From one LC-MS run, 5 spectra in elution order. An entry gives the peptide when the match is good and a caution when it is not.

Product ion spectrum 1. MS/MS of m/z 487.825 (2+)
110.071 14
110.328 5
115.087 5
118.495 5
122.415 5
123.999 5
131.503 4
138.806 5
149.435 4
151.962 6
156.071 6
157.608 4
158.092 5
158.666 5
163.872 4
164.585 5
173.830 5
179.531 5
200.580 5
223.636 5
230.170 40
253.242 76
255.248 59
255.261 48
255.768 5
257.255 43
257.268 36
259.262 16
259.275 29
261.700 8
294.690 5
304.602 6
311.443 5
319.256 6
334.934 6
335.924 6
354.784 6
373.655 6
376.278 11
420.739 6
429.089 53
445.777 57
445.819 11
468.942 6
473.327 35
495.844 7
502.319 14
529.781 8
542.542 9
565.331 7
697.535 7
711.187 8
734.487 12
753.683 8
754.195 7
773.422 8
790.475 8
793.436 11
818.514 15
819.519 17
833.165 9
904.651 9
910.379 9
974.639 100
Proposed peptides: not identified

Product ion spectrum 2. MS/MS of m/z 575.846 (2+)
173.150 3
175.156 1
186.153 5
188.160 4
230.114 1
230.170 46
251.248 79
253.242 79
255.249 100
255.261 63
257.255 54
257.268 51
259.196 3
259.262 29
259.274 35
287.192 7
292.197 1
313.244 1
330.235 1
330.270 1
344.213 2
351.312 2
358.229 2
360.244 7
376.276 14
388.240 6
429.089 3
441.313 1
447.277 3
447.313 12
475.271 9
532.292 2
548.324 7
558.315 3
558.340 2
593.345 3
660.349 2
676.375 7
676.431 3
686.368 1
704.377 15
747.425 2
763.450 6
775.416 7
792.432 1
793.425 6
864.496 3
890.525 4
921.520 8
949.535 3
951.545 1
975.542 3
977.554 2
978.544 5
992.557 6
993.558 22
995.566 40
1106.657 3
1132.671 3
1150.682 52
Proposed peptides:
* (tmt)-GTSTQAK(tmt) (50%)
Fragment matches:
* 1150.68 = precursor
* 230.17 = tag ion
* 704.38 = b5
* 376.28 = y1
* 447.31 = y2
* 475.27 = b3
* 360.24 = a2
* 287.19 = b1
* 775.42 = b6
* 763.45 = y5
* 388.24 = b2
* 447.28 = a3
* 259.20 = a1
* 864.50 = y6
* 558.34 = y3-NH3
* 747.43 = a6
* 686.37 = b5-H2O

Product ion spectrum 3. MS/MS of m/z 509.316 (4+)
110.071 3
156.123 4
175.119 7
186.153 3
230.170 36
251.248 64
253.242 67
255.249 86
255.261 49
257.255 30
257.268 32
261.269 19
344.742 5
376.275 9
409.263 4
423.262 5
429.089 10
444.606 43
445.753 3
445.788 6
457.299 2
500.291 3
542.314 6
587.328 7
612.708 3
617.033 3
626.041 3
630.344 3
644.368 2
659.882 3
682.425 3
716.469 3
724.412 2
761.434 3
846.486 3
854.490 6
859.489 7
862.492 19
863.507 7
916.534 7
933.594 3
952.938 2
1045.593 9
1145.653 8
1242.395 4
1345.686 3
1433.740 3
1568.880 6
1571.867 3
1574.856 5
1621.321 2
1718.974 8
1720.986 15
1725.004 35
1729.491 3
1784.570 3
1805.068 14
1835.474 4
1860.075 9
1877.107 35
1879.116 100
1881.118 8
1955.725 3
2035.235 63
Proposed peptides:
* (tmt)-K(tmt)EEAEQQK(tmt)K(tmt) (90%)
Modifications: a TMT 6/10/11-plex tag on the N-terminus, a TMT 6/10/11-plex tag on K1, a TMT 6/10/11-plex tag on K8 and a TMT 6/10/11-plex tag on K9; Chemical formula: C78[13C]16H160N18[15N]4O26; Theoretical neutral mass: 2033.2292 Da; Bonds covered: 6 of 8
Fragment matches:
* 230.17 = tag ion
* 376.28 = y1
* 1045.59 = b5
* 587.33 = b6^2
* 423.26 = b3^2
* 716.47 = b2
* 659.88 = y7^2
* 724.41 = y8^2

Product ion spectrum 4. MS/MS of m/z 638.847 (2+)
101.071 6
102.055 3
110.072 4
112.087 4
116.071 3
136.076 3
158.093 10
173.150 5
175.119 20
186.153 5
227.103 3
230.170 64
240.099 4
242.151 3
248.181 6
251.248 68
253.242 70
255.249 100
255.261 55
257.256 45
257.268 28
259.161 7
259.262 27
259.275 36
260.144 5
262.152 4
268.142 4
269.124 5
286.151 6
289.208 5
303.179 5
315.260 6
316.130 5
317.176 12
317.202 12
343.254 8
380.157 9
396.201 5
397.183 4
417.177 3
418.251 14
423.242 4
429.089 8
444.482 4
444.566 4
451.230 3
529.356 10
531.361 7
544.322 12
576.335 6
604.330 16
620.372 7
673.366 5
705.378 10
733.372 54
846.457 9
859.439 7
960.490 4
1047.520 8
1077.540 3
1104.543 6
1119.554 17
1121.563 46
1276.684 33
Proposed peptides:
* (tmt)-STWELQQR (95%)
Modifications: a TMT 6/10/11-plex tag on the N-terminus; Chemical formula: C53[13C]4H90N15[15N]O17; Theoretical neutral mass: 1275.6774 Da; Bonds covered: 7 of 7
Fragment matches:
* 230.17 = tag ion
* 733.37 = b4
* 1276.68 = precursor
* 175.12 = y1
* 604.33 = b3
* 418.25 = b2
* 317.20 = b1
* 544.32 = y4
* 158.09 = y1-NH3
* 705.38 = a4
* 846.46 = b5
* 859.44 = y6
* 576.34 = a3
* 101.07 = Imm-Q
* 286.15 = y2-NH3
* 289.21 = a1
* 303.18 = y2
* 673.37 = y5
* 960.49 = y7
* 112.09 = Imm-R-NH3
* 102.06 = Imm-E

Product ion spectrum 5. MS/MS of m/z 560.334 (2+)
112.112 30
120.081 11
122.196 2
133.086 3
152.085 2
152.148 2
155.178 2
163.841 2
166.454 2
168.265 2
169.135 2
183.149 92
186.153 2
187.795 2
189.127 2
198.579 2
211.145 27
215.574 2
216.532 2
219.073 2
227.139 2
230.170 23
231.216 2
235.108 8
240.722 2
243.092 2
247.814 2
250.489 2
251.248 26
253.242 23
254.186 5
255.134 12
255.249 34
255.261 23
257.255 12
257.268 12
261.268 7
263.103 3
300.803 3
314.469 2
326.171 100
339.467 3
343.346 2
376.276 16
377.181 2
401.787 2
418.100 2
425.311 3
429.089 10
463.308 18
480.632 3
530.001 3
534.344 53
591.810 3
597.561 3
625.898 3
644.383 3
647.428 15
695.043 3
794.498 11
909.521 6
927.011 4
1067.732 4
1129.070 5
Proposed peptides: no reliable match

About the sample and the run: Sample origin: Cyprinodon variegatus. Sample conditions: run type: fraction series; material: liver; sex: male; TMT mix: 5 ethinyl estradiol 100 ng/L pools and 5 solvent control (DMSO) pools; time: 7 days exposure. Digestion of the proteins employed trypsin. The mass spectrometer used for acquisition was LTQ Orbitrap Elite.